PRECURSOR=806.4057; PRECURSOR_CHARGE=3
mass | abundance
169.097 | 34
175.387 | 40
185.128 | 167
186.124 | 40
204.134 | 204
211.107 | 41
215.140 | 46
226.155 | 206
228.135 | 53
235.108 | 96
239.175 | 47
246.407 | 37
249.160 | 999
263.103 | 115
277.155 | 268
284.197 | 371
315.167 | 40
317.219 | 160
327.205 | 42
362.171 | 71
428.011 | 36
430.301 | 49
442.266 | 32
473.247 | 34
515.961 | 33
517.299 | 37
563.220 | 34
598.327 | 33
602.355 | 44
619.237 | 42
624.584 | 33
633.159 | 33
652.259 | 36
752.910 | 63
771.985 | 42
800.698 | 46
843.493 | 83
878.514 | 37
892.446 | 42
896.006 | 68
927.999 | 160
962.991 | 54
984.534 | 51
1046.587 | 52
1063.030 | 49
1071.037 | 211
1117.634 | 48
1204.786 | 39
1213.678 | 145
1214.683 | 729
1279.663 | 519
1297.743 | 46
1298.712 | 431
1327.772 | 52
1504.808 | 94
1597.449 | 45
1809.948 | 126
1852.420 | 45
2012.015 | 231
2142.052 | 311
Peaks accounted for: int PA (169.097); y2-H2O (186.124); y2 (204.134); int TL (215.140); int PK (226.155); a2 (249.160); b2 (277.155); int LLG (284.197); y3 (317.219); int TPK (327.205); y4 (430.301); int NTLL (442.266); y13 2+ (752.910); y17 2+ (962.991); y19 2+ (1071.037); y11 (1279.663); y13 (1504.808); y16 (1809.948); y18 (2012.015)
Proposed peptides:
#1 YIESDGFTPKPAFW(diox)TNTLLGK - 35%
#2 other - 65%

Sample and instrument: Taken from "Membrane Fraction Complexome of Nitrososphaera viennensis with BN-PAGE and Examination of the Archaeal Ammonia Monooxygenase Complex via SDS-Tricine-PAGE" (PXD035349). The origin of the sample is Nitrososphaera viennensis EN76. Sample conditions: strain: EN76; material: membrane fraction; medium: freshwater medium with ammonium chloride and pyruvate; setting: continuous bioreactor culture; extract: n-dodecyl-beta-D-maltoside solubilised membrane proteins, gel bands. Digestion of the proteins employed trypsin. The data come from Q Exactive HF. Where isotope peaks gave a fragment's charge, it was converted to its singly charged m/z.